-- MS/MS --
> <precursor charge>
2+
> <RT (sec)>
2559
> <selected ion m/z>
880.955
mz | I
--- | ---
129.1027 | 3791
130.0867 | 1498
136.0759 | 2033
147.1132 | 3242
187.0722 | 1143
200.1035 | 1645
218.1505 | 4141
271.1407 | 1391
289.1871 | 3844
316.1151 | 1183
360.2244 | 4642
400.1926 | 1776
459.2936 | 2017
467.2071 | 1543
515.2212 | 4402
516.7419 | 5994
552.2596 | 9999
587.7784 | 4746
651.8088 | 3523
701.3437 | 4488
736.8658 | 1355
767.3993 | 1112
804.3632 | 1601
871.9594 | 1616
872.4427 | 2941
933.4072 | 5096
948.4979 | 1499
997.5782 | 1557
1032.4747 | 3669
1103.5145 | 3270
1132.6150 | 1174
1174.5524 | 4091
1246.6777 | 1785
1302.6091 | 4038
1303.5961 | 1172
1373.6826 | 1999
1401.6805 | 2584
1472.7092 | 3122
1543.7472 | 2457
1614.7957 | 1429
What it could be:
  RQDDFAAEVAAQVAAAK	99%
PTMs: none; Formula: C75H121N23O26; Backbone bonds with an ion: 12 of 16
Fragment annotation: 552.2596 b10^2+, 516.7419 b9^2+, 933.4072 b8, 587.7784 b11^2+, 360.2244 y4, 701.3437 b13^2+, 515.2212 b4, 218.1505 y2, 1174.5524 b11, 1302.6091 b12, 289.1871 y3, 129.1027 y1-H2O, 1032.4747 b9, 651.8088 b12^2+, 1103.5145 b10, 147.1132 y1, 1472.7092 b14, 872.4427 precursor-NH3^2+, 1401.6805 b13, 1543.7472 b15, 459.2936 y5, 1373.6826 a13, 1246.6777 y13, 400.1926 b3, 200.1035 internal AQ, 804.3632 b7, 467.2071 b8^2+, 130.0867 y1-NH3, 1614.7957 b16, 271.1407 internal AAQ, 736.8658 b14^2+

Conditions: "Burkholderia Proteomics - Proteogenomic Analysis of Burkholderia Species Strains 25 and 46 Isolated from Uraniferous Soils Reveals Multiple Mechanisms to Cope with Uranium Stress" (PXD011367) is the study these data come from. The sample was sourced from Burkholderia sp. H5.7(2011). Sample details: strain: SRS-46; genome: SAMN08567954; material: cells; treatment: uranyl nitrate; dose: 1000 µM uranium; time: 1 day; medium: 4 M medium with 0.04% yeast extract. Peptides were produced with trypsin as the protease. What were the spectra measured on? Q Exactive.